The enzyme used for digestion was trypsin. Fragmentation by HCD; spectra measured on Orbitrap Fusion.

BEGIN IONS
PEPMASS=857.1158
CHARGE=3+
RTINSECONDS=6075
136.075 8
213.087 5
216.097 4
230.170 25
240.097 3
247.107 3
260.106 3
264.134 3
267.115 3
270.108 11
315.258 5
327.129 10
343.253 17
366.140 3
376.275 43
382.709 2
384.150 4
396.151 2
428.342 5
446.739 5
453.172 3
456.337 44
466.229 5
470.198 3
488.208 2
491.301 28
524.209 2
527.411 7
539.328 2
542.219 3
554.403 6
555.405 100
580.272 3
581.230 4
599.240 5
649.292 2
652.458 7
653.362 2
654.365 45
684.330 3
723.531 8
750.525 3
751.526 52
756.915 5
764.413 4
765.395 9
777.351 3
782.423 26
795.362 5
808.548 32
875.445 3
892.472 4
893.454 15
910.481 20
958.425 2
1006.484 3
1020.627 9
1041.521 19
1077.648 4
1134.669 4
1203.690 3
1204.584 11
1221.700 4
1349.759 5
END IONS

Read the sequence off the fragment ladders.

The neutral mass calculated from the precursor m/z 857.1158 and charge 3+ is 2568.326 Da.

Take water plus a proton (19.018) as the start and read the y series from the C-terminus:
y1 376.275: +357.257 = K(+229.16)
y2 491.301: +115.026 = D
y3 654.365: +163.064 = Y
y4 782.423: +128.058 = Q
y5 910.481: +128.058 = Q
Last y ion to MH+: 1658.85 = an unassigned stretch

b ions: N-terminus first, starting mass one proton (1.007):
b1 343.253: +342.246 = L/I with the terminal +229.16
b2 456.337: +113.084 = L/I
b3 555.405: +99.068 = V
b4 652.458: +97.053 = P
b5 751.526: +99.068 = V
b6 808.548: +57.022 = G
b8 1020.627: +212.079 = perhaps D + P (order unknown)
b9 1077.648: +57.021 = G
b10 1134.669: +57.021 = G
b11 1221.700: +87.031 = S
b12 1349.759: +128.059 = Q

The complement of y 910.481 lies 310.10 from b 1349.759: perhaps M(+15.99) + Y (order unknown)

What the steps support is (+229.16)-LLVPVG(212.079 Da)GGSQ(310.10 Da)QQYDK(+229.16); they leave the rest open. Leu and Ile weigh the same, so both are written L.

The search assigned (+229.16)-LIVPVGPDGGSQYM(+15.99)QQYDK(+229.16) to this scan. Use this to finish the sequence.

The gap of 212.079 is PD, calculated 212.080.
The gap of 310.10 is YM(+15.99), calculated 310.099.
Peptide mass: 2568.330 Da (calculated).

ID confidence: 99%
Peak annotations:
376.275: y_1
491.301: y_2
654.365: y_3
782.423: y_4
910.481: y_5
343.253: b_1
456.337: b_2
555.405: b_3
652.458: b_4
751.526: b_5
808.548: b_6
1020.627: b_8
1077.648: b_9
1134.669: b_10
1221.700: b_11
1349.759: b_12
764.413: y_4-H2O
765.395: y_4-NH3
382.709: y_4-H2O++
892.472: y_5-H2O
893.454: y_5-NH3
446.739: y_5-H2O++
1203.690: b_11-H2O
315.258: a_1
428.342: a_2
527.411: a_3
723.531: a_5
213.087: PD internal
216.097: SQ internal
270.108: GPD internal
327.129: GPDG internal
466.229: PVGPD internal
542.219: PDGGSQ internal
136.075: imm(Y)
230.170: tag ion